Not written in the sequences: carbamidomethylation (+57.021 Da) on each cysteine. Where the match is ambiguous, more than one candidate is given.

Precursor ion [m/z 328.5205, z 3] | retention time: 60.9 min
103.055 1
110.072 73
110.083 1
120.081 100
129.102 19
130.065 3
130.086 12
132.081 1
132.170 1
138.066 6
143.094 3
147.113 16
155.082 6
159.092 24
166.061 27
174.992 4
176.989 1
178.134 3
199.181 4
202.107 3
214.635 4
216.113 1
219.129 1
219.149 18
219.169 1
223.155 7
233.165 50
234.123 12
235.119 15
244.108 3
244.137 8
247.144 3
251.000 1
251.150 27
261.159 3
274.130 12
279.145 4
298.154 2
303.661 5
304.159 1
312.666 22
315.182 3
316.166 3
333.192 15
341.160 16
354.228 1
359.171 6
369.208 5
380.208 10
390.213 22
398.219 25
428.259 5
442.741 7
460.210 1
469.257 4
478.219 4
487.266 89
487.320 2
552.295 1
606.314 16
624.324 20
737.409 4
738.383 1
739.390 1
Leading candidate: VFIHPGWK - near certain, 99%
Modified residues: none
Formula: C50H70N12O9
Bonds covered: 7 of 7
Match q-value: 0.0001
Observed mass: 982.540 Da
Order not fixed by the main ion series: none
Peak labels:
103.055 1 ?
110.072 73 imm. H
110.083 1 ?
120.081 100 imm. F
129.102 19 y1-H2O
130.065 3 ?
130.086 12 y1-NH3
132.081 1 ?
132.170 1 ?
138.066 6 ?
143.094 3 ?
147.113 16 y1
155.082 6 internal PG
159.092 24 imm. W
166.061 27 ?
174.992 4 ?
176.989 1 ?
178.134 3 ?
199.181 4 ?
202.107 3 ?
214.635 4 ?
216.113 1 internal GW-CO
219.129 1 ?
219.149 18 a2
219.169 1 ?
223.155 7 internal IH-CO
233.165 50 internal FI-CO
234.123 12 ?
235.119 15 internal HP
244.108 3 internal GW
244.137 8 y4(2+)
247.144 3 b2
251.000 1 ?
251.150 27 internal IH
261.159 3 internal FI
274.130 12 ?
279.145 4 ?
298.154 2 ?
303.661 5 ?
304.159 1 ?
312.666 22 y5(2+)
315.182 3 y2-H2O
316.166 3 y2-NH3
333.192 15 y2
341.160 16 internal PGW
354.228 1 ?
359.171 6 ?
369.208 5 y6(2+)
380.208 10 ?
390.213 22 y3
398.219 25 internal FIH
428.259 5 ?
442.741 7 y7(2+)
460.210 1 ?
469.257 4 y4-H2O
478.219 4 internal HPGW
487.266 89 y4
487.320 2 ?
552.295 1 ?
606.314 16 ?
624.324 20 y5
737.409 4 y6
738.383 1 ?
739.390 1 ?

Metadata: Species sampled: Macaca mulatta. Recorded for this sample: material: cerebrospinal fluid. Digested with trypsin. The mass spectrometer used was Q Exactive, with HCD as the fragmentation method.